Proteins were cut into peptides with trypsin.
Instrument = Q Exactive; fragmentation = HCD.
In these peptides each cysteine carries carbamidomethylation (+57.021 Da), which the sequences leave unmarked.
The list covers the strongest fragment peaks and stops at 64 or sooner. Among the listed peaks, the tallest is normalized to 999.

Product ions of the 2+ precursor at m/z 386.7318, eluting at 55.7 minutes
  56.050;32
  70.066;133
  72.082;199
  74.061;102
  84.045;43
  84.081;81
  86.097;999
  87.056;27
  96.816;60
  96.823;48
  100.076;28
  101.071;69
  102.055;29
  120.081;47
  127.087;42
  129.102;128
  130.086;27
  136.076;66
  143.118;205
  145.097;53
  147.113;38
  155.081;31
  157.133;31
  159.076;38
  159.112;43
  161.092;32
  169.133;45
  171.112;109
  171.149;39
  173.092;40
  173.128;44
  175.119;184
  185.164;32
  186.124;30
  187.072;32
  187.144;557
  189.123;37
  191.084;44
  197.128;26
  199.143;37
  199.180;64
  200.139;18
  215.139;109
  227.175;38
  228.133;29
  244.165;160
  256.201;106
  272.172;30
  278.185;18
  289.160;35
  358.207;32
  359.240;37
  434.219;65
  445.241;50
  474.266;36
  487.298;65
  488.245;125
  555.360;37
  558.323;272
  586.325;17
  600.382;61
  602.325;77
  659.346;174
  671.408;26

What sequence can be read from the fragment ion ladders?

With m/z 386.7318 and charge 2+, the precursor has a neutral mass of 771.449 Da.

y ions read from the C-terminal end; the starting point is water plus a proton (19.018):
y1 147.113: +128.095 = K
y2 244.165: +97.052 = P
y3 358.207: +114.042 = N
y4 445.241: +87.034 = S
y5 558.323: +113.082 = L/I
y6 671.408: +113.085 = L/I
Subtracting the last y ion from MH+: 101.05 = T

Calculated mass 771.449 Da; matched peptide TLLSNPK. These steps cannot tell L from I.

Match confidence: 0.99
Peak assignments: 147.11 y1 +K; 244.17 y2 +P; 358.21 y3 +N; 445.24 y4 +S; 558.32 y5 +L; 671.41 y6 +L; 215.14 b2 +TL; 129.10 y1-H2O; 130.09 y1-NH3; 197.13 b2-H2O; 74.06 a1; 187.14 a2; 199.18 int(LL-CO); 227.18 int(LL); 70.07 immonium P; 84.08 immonium K-NH3; 86.10 immonium L/I; 87.06 immonium N